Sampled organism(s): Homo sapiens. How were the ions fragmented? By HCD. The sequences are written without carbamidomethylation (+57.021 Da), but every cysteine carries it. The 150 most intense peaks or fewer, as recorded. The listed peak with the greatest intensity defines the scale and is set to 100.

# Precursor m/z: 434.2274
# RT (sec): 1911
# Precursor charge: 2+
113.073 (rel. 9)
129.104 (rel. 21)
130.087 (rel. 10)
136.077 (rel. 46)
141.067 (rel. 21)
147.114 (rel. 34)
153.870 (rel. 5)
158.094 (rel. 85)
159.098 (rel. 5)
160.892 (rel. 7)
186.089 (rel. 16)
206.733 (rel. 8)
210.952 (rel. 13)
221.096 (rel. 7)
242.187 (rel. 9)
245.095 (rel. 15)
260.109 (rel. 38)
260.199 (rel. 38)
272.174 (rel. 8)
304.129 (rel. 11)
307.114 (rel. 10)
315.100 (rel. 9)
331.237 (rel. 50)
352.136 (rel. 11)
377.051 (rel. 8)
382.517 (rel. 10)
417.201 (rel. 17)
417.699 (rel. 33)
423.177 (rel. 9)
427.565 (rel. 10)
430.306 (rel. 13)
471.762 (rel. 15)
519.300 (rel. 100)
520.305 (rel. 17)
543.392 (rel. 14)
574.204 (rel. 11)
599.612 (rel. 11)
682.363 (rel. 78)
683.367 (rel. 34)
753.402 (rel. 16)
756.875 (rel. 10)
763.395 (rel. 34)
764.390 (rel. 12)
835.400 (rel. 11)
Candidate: NAYGMALK
Certainty: confident, 99%
Theoretical neutral mass: 866.4320 Da | Backbone bonds with an ion: 6 of 7 | Source protein: Copine-8 (CPNE8, Q86YQ8) | Protein positions: 338-345 | Protein's organism: Homo sapiens | Neutral mass: 866.440 Da | Residues whose order the peaks leave open: G4-M5
Labelled peaks: 129.104 [y1-H2O], 130.087 [y1-NH3], 136.077 [imm. Y], 147.114 [y1], 158.094 [a2], 159.098 [a2 13C], 186.089 [b2], 242.187 [y2-H2O], 260.109 [internal GMA], 260.199 [y2], 331.237 [y3], 352.136 [internal YGM], 519.300 [y5], 520.305 [y5 13C], 682.363 [y6], 683.367 [y6 13C], 753.402 [y7]